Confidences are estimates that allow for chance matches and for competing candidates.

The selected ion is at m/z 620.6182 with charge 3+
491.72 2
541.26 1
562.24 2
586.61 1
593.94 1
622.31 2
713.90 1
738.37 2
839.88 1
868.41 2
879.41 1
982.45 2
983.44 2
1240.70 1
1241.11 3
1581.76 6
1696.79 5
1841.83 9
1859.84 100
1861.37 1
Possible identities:
1. YDGKWEVDEM[Oxidation]K[hydroxyisobutyryl]ETK: doubtful, 30%
2. YDGKWEVDEM[Oxidation]KETK[hydroxyisobutyryl]: doubtful, 5%
3. another sequence or form: leaning, 65%
Positional isomers that this scan does not fully resolve.
Annotated peaks for the leading candidate: 1859.84 precursor, 1581.76 y12, 1696.79 y13, 491.72 y7^2+, 738.37 y5, 982.45 y7, 541.26 y8^2+, 839.88 y13-18^2+

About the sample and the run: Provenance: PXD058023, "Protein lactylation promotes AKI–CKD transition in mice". The sample material stems from Mus musculus. Sample conditions: material: kidney. Proteins were digested with trypsin. Spectra from timsTOF Pro. Peaks come from MaxQuant's processed lists, in which most multiply charged fragments are given as 1+.